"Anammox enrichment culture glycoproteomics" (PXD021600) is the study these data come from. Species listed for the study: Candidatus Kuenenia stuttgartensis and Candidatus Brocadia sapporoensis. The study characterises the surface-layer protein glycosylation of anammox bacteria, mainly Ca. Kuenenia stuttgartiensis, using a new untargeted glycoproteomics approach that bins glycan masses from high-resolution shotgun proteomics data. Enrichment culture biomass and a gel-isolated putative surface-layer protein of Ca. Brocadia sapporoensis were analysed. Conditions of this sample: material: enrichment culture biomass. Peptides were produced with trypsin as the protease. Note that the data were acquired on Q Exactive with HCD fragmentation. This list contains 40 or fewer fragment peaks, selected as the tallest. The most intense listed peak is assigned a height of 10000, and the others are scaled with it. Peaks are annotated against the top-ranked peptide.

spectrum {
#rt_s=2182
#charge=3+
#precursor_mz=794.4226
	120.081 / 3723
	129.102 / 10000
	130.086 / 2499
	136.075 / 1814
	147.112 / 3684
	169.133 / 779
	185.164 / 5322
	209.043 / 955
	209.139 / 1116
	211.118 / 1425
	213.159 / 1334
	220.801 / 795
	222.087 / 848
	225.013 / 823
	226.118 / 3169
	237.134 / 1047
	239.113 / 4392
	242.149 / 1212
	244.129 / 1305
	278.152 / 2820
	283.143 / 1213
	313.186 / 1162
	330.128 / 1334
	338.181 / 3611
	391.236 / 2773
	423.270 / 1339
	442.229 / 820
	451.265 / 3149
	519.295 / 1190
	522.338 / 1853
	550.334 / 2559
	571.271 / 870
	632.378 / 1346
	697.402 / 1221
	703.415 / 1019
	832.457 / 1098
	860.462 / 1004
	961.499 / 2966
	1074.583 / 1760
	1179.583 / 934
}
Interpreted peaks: 120.081 imm F, 129.102 y1-H2O, 130.086 y1-NH3, 136.075 imm Y, 147.112 y1, 185.164 a2, 209.139 int. HV-CO, 211.118 int. TH-CO, 213.159 b2, 237.134 int. HV, 239.113 int. TH, 242.149 int. LQ, 244.129 int. DK, 278.152 y2, 313.186 int. ALQ, 330.128 int. EEA, 338.181 int. VTH, 391.236 y3, 423.270 a4, 442.229 int. EALQ, 451.265 b4, 519.295 y4, 522.338 a5, 550.334 b5, 632.378 y5, 697.402 b6, 703.415 y6, 832.457 y7, 860.462 b7, 961.499 y8, 1074.583 y9, 1179.583 b10
Possible sequences: {"LVTHVFYGFDKIEEALQLMK": "secure"}
Chemical formula: C112H173N25O30S; Calculated mass: 2380.2501 Da; Precursor mass error: -1.7 ppm; Share of listed intensity explained: 89%; Cleavages seen: 15 of 19; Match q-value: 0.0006; Observed mass: 2380.246 Da; Residues the ladder does not order: L1-V2, T3-H4, G8-D10